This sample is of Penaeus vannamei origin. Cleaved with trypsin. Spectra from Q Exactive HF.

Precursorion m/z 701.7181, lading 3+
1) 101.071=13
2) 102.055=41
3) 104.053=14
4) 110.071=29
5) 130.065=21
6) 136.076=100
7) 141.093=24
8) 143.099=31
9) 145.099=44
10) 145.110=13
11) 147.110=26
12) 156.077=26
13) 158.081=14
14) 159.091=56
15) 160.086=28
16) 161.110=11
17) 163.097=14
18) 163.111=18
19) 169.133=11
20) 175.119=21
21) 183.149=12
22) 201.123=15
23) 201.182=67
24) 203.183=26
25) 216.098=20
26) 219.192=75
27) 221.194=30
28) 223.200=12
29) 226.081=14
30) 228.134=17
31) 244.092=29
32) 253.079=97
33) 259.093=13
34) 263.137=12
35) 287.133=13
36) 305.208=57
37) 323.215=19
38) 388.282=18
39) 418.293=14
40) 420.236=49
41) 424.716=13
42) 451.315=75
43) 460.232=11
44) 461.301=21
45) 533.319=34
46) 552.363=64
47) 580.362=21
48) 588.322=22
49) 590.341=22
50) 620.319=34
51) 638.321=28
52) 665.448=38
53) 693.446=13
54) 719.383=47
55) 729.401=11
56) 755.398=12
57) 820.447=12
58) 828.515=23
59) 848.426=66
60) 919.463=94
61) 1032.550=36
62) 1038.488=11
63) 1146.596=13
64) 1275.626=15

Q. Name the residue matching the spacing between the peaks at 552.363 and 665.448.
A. Gap of 113.085 observed, consistent with residue mass 113.084 for leucine or isoleucine (L/I).

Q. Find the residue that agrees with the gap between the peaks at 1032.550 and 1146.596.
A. Taking the difference yields 114.046, in agreement with asparagine (N), residue mass 114.043.

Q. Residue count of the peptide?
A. 13 residues.

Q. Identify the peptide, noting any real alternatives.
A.
  (itraq8)-DLGEEALNEYLK(itraq8)T	almost certain

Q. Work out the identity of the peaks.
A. 102.06 y1-18 | 136.08 imm(Y) | 305.21 cleaved tag | 420.24 b1 | 533.32 b2 | 552.36 y2 | 590.34 b3 | 665.45 y3 | 719.38 b4 | 828.52 y4 | 848.43 b5 | 919.46 b6 | 1032.55 b7 | 1146.60 b8 | 1275.63 b9

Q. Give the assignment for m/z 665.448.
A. m/z 665.448 = y3; the last 3 residues (LKT), charge 1+.

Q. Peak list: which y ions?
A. y2, y3 and y4.

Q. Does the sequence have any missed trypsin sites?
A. Total missed: 1 (after K12).

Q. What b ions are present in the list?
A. b1, b2, b3, b4, b5, b6, b7, b8 and b9.